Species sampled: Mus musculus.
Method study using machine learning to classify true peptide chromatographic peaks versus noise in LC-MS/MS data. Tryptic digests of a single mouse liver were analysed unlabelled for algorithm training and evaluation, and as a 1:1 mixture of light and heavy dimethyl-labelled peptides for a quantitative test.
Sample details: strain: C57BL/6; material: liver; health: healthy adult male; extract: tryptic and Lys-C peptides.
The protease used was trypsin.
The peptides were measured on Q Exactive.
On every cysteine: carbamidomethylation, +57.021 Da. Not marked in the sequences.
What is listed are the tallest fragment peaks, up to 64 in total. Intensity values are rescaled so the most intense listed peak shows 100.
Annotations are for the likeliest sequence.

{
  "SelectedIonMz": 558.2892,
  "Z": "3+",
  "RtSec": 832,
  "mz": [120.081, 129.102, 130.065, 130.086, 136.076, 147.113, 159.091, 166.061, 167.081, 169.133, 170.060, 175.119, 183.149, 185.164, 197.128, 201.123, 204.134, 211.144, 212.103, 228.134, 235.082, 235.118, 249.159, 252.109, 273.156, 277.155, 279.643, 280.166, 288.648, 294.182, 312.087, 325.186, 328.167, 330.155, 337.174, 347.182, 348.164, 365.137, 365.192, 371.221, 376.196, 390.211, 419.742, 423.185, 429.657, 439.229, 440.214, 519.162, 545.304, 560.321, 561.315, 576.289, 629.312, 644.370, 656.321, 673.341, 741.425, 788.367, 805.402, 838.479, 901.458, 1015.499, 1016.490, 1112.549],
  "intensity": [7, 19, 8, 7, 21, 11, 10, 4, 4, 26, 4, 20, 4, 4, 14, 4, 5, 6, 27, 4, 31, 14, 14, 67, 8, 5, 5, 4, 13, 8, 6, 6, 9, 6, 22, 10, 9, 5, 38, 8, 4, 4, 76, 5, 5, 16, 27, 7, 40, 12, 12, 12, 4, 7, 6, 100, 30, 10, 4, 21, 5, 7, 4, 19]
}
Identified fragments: immonium Y at 136.076 | internal PV-28 at 169.133 | y1 at 175.119 | internal LP-28 at 183.149 | internal PV at 197.128 | internal LP at 211.144 | internal PN at 212.103 | internal NL at 228.134 | b2-17 at 235.082 | internal PH at 235.118 | b2 at 252.109 | y4-18^2+ at 279.643 | y4^2+ at 288.648 | internal PVP at 294.182 | internal PNL at 325.186 | y5-18^2+ at 328.167 | y5^2+ at 337.174 | b3-18 at 347.182 | b3-17 at 348.164 | b3 at 365.192 | y3 at 439.229 | internal PNLD at 440.214 | b5 at 561.315 | y4 at 576.289 | y5-17 at 656.321 | y5 at 673.341 | y6 at 788.367 | y7 at 901.458 | y8 at 1015.499 | y9 at 1112.549
Leading candidate: NHLPVPNLDPHTYR
Confidence in the match: 99%
Formula: C75H113N23O21
Monoisotopic mass: 1671.8481 Da
Share of listed intensity explained: 61%
Bonds covered: 10 of 13
Protein match: Sulfite oxidase, mitochondrial (Suox, Q8R086)
Precursor neutral mass: 1671.846 Da
Order taken from the database: N1-H2, P4-V5, T12-Y13